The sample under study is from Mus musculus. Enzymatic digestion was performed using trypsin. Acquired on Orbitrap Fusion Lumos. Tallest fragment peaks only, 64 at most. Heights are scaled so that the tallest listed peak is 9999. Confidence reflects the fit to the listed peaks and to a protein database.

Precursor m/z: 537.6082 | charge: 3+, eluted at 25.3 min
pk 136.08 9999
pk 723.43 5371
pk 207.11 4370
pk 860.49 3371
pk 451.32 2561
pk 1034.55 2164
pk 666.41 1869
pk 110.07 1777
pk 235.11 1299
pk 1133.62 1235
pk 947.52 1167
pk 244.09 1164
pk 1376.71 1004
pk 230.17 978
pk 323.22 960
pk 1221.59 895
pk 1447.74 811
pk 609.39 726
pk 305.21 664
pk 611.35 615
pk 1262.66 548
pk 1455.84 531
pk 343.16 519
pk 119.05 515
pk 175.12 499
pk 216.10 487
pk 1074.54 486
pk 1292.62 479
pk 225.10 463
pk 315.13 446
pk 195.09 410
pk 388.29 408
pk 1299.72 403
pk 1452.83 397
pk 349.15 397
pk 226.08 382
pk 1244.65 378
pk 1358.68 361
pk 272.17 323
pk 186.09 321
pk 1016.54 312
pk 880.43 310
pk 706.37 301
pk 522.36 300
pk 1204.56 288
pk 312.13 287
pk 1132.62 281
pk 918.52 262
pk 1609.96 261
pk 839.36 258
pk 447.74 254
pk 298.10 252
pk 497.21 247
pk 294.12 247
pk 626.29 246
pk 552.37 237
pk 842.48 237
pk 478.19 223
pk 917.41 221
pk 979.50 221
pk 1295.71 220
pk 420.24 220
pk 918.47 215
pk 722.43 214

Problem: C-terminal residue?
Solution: K, lysine.

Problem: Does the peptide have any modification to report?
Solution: Yes, it carries a TMTpro tag on K13.

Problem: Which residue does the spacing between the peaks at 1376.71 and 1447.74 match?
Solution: The gap comes to 71.03. The residue that fits is alanine (A), residue mass 71.04.

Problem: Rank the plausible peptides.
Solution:
- YANEVSSHGGASK(+304.21) (98%)

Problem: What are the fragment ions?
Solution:
m/z 451.32: y1
m/z 609.39: y3
m/z 666.41: y4
m/z 723.43: y5
m/z 860.49: y6
m/z 947.52: y7
m/z 1034.55: y8
m/z 1133.62: y9
m/z 1262.66: y10
m/z 1376.71: y11
m/z 1447.74: y12
m/z 235.11: b2
m/z 349.15: b3
m/z 478.19: b4
m/z 842.48: y6-H2O
m/z 1016.54: y8-H2O
m/z 1244.65: y10-H2O
m/z 1358.68: y11-H2O
m/z 207.11: a2
m/z 186.09: internal AN
m/z 195.09: internal HG
m/z 216.10: internal GAS
m/z 225.10: internal SH
m/z 226.08: internal NE-H2O
m/z 244.09: internal NE
m/z 294.12: internal SSH-H2O
m/z 312.13: internal SSH
m/z 315.13: internal ANE
m/z 343.16: internal NEV
m/z 110.07: imm H
m/z 136.08: imm Y
m/z 305.21: whole tag

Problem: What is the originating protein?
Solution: Signal recognition particle subunit SRP68 (Srp68, Q8BMA6), residues 491 to 503.

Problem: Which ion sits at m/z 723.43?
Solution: The ion y5 accounts for m/z 723.43: the last 5 residues (GGASK), charge 1+.

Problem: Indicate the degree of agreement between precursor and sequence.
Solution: Theory gives m/z 537.6080; the error is then +0.4 ppm.